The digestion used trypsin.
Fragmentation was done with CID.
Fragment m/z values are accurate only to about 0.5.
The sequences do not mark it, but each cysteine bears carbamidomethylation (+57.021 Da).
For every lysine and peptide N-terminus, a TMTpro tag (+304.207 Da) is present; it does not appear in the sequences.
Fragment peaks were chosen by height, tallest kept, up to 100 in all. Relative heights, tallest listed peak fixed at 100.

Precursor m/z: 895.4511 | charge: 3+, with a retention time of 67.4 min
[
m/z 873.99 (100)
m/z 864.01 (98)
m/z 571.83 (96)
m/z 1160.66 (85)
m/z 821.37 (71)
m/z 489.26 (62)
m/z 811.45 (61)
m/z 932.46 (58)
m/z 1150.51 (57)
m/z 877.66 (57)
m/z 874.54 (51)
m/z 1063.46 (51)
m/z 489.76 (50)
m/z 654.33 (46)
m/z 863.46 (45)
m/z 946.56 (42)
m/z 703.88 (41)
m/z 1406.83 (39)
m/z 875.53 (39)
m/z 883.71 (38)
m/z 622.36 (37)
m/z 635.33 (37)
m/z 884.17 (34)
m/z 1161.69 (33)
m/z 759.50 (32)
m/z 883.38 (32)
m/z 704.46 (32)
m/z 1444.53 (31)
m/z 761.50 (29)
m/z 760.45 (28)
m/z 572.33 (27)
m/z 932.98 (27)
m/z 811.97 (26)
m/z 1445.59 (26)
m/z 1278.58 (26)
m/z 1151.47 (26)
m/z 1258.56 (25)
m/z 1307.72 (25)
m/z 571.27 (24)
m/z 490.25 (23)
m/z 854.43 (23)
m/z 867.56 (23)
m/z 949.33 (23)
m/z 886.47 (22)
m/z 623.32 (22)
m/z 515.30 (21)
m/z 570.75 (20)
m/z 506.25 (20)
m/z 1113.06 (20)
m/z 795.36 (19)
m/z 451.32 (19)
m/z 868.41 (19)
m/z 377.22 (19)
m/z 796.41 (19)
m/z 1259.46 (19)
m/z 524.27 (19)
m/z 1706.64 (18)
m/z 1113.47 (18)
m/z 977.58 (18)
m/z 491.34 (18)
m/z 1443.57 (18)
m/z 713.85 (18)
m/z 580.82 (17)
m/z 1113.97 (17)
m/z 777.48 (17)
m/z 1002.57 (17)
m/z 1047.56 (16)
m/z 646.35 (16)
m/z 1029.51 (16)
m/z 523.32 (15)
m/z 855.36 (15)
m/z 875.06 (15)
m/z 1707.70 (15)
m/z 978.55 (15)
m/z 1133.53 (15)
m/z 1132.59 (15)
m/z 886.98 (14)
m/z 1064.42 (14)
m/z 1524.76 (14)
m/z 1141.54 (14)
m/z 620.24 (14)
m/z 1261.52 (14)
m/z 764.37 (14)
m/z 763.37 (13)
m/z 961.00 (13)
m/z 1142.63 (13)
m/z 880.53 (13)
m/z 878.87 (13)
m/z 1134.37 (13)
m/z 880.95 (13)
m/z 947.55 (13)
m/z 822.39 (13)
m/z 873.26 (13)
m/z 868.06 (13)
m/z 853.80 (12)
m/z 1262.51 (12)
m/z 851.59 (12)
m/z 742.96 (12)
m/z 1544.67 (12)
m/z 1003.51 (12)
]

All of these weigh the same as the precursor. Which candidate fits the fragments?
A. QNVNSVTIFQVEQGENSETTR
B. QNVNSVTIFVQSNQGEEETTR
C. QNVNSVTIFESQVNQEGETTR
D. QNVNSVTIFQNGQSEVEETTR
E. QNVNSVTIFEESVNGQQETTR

Option B, QNVNSVTIFVQSNQGEEETTR.

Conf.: 0.99
Peak identities:
y3 377.22
y4 506.25
y5 635.33
y6 764.37
y7 821.37
y8 949.33
y9 1063.46
y10 1150.51
y11 1278.58
y13 1524.76
b3 646.35
b6 946.56
b7 1047.56
b8 1160.66
b9 1307.72
b10 1406.83
b10 2+ 703.88
b12 2+ 811.45
b14 2+ 932.46
b15 2+ 961.00
y4-NH3 489.26
y10-NH3 1133.53
y11-NH3 1261.52
y7 isotope 822.39
b6 isotope 947.55
y9 isotope 1064.42
y10-NH3 isotope 1134.37
y10 isotope 1151.47
b8 isotope 1161.69
y11-NH3 isotope 1262.51